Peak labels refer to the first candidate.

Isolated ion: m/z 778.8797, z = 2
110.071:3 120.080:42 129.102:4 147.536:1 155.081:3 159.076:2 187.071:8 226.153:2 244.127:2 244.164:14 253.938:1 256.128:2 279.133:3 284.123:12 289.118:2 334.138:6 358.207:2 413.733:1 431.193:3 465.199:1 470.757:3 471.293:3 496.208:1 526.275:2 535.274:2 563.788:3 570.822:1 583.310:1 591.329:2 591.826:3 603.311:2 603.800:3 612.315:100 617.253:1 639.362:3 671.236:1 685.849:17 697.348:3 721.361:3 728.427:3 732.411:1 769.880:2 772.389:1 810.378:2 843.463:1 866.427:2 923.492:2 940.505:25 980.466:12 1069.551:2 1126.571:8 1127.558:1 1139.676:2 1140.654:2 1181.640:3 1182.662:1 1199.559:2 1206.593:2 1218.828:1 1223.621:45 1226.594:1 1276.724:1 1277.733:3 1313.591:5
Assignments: y2 (244.164), y3 (358.207), y4 (471.293), y6 (728.427), y7 (843.463), y8 (940.505), y8 2+ (470.757), y9 (1069.551), y9 2+ (535.274), y10 (1126.571), y10 2+ (563.788), y11 (1223.621), y11 2+ (612.315), y12 2+ (685.849), y13 2+ (721.361), b2 (187.071), b3 (334.138), b4 (431.193), b6 (617.253), b11 (1199.559), b12 (1313.591), y1-H2O (129.102), y2-H2O (226.153), y5-NH3 (583.310), y9-H2O 2+ (526.275), y11-NH3 (1206.593), y11-H2O 2+ (603.311), y11-NH3 2+ (603.800), a2 (159.076), p-H2O 2+ (769.880), internal-PG (155.081), internal-DK (244.127), internal-PGE (284.123), internal-PDKELN (697.348), imm(F) (120.080)
Possible sequences:
- DAFPGEPDKELNPK (0.99)
Modifications: none
Chemical formula: C69H105N17O24
Precursor mass error: -4.5 ppm
Intensity explained: 84%
Bonds covered: 11 of 13
Protein's organism: Homo sapiens

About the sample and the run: The sample material stems from Homo sapiens. The data were collected using HCD fragmentation.